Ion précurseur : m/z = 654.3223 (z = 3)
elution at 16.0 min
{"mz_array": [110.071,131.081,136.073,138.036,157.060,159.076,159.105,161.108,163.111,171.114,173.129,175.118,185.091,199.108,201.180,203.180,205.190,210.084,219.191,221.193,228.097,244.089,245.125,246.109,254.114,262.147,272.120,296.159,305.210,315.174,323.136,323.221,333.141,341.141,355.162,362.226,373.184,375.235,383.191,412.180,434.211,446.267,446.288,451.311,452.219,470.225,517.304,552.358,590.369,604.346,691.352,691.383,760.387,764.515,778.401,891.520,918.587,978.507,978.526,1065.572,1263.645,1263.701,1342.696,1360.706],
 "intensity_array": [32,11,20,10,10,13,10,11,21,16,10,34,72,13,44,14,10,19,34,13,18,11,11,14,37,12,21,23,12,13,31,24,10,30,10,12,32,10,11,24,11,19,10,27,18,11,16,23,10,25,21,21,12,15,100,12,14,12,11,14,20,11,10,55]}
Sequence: [Acetyl]-AASSAGNPPTSSLSSSAALSR
Est. probability: 99%
Calculated mass: 1959.9498 Da
Precursor mass error: -2.4 ppm
Bond coverage: 14 of 20
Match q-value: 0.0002
Annotation: {"778.401": "y8", "185.091": "b2", "1360.706": "y14", "254.114": "b3-H2O", "175.118": "y1", "341.141": "b4-H2O", "604.346": "y6", "412.180": "b5-H2O", "296.159": "int(PPT)", "272.120": "b3", "691.383": "y7", "1263.645": "y13", "446.267": "y4", "228.097": "int(ASS-H2O)", "517.304": "y5", "171.114": "int(PT-CO)", "1065.572": "y11", "246.109": "int(ASS)", "199.108": "int(PT)", "159.076": "int(AS)", "262.147": "y2", "760.387": "y8-H2O", "245.125": "y2-NH3", "383.191": "int(PPTS)", "470.225": "int(PPTSS)", "131.081": "int(AS-CO)", "978.526": "y10", "375.235": "y3", "333.141": "int(SSSA)", "1342.696": "y14-H2O"}

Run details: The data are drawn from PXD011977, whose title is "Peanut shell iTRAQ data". The biological source of the sample is Arachis hypogaea. Proteolytic enzyme: trypsin. The instrument was TripleTOF 5600.